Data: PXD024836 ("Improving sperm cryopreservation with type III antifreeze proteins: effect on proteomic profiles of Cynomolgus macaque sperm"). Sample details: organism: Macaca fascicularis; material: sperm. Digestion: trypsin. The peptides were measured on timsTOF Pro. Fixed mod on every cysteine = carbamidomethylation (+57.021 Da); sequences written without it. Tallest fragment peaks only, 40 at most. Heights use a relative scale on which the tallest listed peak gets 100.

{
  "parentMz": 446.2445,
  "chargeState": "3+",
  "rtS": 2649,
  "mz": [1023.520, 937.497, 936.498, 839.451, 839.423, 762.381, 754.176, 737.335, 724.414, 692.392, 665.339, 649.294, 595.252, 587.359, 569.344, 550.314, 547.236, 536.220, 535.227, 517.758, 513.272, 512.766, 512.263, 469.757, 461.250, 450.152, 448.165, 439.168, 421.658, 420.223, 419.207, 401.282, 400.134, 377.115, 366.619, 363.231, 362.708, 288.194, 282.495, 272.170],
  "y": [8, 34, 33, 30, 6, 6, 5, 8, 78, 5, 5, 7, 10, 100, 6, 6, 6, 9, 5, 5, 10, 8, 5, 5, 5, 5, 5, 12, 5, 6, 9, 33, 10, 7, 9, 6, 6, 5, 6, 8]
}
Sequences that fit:
1. TVLSPDHWILR (99%)
Modified residues: none; Elemental formula: C62H97N17O16
Labelled peaks: {"y2+": 288.194, "y3+": 401.282, "y4+": 587.359, "y5+": 724.414, "y5++": 362.708, "y6+": 839.451, "y6++": 420.223, "y7+": 936.498, "y8+": 1023.520, "y8++": 512.263, "y4-H2O+": 569.344, "int DHW": 439.168, "int PDHW": 536.220, "int PDHWIL": 762.381, "y7+ isotope": 937.497}